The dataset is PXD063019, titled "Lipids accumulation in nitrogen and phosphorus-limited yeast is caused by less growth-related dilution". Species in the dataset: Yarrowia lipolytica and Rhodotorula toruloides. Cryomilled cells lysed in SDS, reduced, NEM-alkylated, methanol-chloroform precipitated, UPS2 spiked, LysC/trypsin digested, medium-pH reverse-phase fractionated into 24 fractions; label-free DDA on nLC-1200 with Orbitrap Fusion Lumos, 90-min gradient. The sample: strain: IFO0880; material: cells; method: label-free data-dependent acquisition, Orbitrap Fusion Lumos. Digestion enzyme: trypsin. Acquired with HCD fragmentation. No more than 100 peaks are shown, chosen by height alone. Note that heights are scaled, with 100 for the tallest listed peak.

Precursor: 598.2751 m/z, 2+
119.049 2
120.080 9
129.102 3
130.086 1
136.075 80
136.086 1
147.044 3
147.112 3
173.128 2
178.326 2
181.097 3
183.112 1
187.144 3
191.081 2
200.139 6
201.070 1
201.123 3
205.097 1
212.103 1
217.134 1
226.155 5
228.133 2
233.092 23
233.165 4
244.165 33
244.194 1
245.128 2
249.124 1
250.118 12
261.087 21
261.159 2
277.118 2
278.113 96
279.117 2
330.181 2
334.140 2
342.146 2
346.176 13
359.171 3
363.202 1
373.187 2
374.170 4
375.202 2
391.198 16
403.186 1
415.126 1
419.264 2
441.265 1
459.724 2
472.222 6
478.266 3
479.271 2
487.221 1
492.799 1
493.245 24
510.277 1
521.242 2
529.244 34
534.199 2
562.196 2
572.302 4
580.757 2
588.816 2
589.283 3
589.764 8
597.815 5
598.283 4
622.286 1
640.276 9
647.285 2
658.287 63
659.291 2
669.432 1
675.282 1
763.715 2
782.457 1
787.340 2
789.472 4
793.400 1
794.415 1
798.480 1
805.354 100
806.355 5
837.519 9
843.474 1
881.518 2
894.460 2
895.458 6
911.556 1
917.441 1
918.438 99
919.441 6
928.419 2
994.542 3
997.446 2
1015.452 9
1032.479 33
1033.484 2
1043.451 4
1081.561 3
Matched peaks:
| m/z | ion |
|---|---|
| 805.354 | y6 |
| 918.438 | y7 |
| 278.113 | b2 |
| 136.075 | immonium Y |
| 658.287 | y5 |
| 529.244 | y4 |
| 244.165 | y2 |
| 1032.479 | y8 |
| 261.087 | b2-17 |
| 391.198 | b3 |
| 250.118 | a2 |
| 120.080 | immonium F |
| 1015.452 | y8-17 |
| 640.276 | y5-18 |
| 589.764 | precursor-17^2 |
| 472.222 | y3 |
| 200.139 | int NL-28 |
| 919.441 | y7 M+1 |
| 226.155 | y2-18 |
| 806.355 | y6 M+1 |
| 374.170 | b3-17 |
| 233.165 | int LF-28 |
| 147.112 | y1 |
| 129.102 | y1-18 |
| 459.724 | y7^2 |
| 279.117 | b2 M+1 |
| 277.118 | int FE |
| 261.159 | int LF |
| 228.133 | int NL |
| 1033.484 | y8 M+1 |
| 659.291 | y5 M+1 |
| 521.242 | b4-17 |
| 787.340 | y6-18 |
| 562.196 | int FEGC[+125.0477] |
| 334.140 | int FEG |
| 375.202 | int NLF |
| 373.187 | b3-18 |
| 363.202 | a3 |
| 249.124 | int FE-28 |
| 415.126 | int EGC[+125.0477] |
| 130.086 | y1-17 |
Sequence: YNLFEGC[+125.0477]PK (prob. 99%)
Formula: C55H78N12O16S
Calculated monoisotopic mass: 1194.5379 Da
Error: -1.9 ppm
Matched intensity: 79%
Residues whose order the peaks leave open: none
Likely also present: TISRPQVVILIPQAEK/3 at m/z 598.03, with y5 572.302, b7 782.457, b8 881.518, y8 911.556